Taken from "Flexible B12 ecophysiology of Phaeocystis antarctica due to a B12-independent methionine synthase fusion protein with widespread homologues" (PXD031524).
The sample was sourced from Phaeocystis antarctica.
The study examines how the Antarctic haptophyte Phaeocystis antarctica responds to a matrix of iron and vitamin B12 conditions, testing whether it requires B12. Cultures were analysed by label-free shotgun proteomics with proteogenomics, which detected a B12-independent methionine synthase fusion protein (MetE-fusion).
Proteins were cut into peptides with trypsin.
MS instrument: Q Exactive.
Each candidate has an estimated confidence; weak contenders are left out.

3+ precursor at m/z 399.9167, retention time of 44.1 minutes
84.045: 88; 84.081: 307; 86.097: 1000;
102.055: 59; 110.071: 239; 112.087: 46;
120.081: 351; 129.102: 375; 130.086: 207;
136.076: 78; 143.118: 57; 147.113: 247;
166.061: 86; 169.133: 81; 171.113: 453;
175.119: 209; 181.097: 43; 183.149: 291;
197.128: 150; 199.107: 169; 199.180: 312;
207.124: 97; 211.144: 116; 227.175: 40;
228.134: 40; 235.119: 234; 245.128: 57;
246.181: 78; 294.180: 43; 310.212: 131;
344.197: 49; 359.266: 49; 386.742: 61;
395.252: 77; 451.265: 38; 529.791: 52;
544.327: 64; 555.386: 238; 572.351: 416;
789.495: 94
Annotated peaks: 147.113 y1 +K; 246.181 y2 +V; 359.266 y3 +I; 555.386 y5 +PV; 789.495 y7 +PH; 395.252 y7^2; 199.107 b2 +PT; 129.102 y1-H2O; 130.086 y1-NH3; 386.742 y7-NH3^2; 181.097 b2-H2O; 171.113 a2; 169.133 internal PV-CO; 183.149 internal PL-CO; 197.128 internal PV; 207.124 internal PH-CO; 211.144 internal PL; 235.119 internal PH; 310.212 internal PVI; 544.327 internal PHPVI; 84.081 imm(K-NH3); 86.097 imm(L/I); 110.071 imm(H)
Candidates, best first: {"PTPLPHPVIVK": "99%"}
Modifications: none; Calculated monoisotopic mass: 1196.7281 Da; Error: +0.1 ppm; Share of listed intensity explained: 70%; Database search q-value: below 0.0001; Species: Phaeocystis antarctica